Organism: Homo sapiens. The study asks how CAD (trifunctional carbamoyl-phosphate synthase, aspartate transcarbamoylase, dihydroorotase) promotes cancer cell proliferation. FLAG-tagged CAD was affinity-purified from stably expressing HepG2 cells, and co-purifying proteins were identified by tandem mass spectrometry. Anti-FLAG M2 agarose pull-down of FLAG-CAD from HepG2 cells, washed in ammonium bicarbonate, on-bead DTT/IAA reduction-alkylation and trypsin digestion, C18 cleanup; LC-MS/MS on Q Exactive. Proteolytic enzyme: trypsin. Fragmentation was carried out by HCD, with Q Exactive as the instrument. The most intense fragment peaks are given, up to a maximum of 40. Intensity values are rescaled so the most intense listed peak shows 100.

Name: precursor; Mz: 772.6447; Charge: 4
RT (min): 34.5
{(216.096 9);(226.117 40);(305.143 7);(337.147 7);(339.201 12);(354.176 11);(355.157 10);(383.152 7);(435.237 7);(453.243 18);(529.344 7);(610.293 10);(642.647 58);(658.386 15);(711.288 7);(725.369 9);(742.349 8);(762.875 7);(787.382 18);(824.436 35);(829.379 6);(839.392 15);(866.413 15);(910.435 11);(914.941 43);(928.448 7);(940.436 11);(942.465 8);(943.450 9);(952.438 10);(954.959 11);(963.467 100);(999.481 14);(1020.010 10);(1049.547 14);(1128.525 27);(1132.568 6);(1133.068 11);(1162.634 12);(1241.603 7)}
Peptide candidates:
1. K[Carbamidomethyl]WPQGAVPQLPPSAPATSEMTTTPERPR (15%)
2. [Carbamidomethyl]-KWPQGAVPQLPPSAPATSEMTTTPERPR (10%)
3. something unlisted (75%)
Neutral mass: 3086.550 Da
Peak annotations (best match):
* 226.117 = PQ internal
* 339.201 = PQL internal
* 354.176 = PQGA internal
* 453.243 = PQGAV internal
* 610.293 = y17^3+
* 642.647 = y18^3+
* 725.369 = b6
* 787.382 = y14^2+
* 824.436 = b7
* 866.413 = y16^2+
* 914.941 = y17^2+
* 954.959 = y18-17^2+
* 963.467 = y18^2+
* 1020.010 = y19^2+
* 1049.547 = b9
* 1132.568 = y21^2+
* 1133.068 = y21^2+ 13C
* 1162.634 = b10